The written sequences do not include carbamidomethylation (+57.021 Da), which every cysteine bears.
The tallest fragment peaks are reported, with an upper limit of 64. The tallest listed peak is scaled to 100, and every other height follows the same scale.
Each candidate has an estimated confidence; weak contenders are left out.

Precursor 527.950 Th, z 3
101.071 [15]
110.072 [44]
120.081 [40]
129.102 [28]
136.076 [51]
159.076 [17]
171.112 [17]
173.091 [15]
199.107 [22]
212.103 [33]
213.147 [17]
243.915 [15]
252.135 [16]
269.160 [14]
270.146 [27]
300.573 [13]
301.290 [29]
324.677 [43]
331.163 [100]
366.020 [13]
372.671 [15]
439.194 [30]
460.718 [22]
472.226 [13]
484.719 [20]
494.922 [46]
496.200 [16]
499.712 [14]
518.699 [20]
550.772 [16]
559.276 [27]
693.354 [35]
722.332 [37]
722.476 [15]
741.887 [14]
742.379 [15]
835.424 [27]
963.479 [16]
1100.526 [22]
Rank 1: VPTAIHQLYLDSN[Ammonia-loss]K (likely)
Precursor neutral mass: 1580.828 Da
What each peak is: imm(Q) = 101.071, imm(H) = 110.072, y1-H2O = 129.102, imm(Y) = 136.076, int. PTA-H2O = 252.135, int. PTA = 270.146, y3 = 331.163, y13³⁺ = 494.922, y9²⁺ = 550.772, y5 = 559.276, y12²⁺ = 693.354, y6 = 722.332, y13²⁺ = 741.887, y7 = 835.424, y8 = 963.479, y9 = 1100.526

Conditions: The sample was taken from Homo sapiens. The sample: material: articular cartilage; clinical group: normal (Collins grade 0-1); treatment: no treatment; time: 21 days culture; medium: low-glucose phenol red-free DMEM. Protein digestion was performed with trypsin. Which instrument and fragmentation? Q Exactive HF-X and HCD.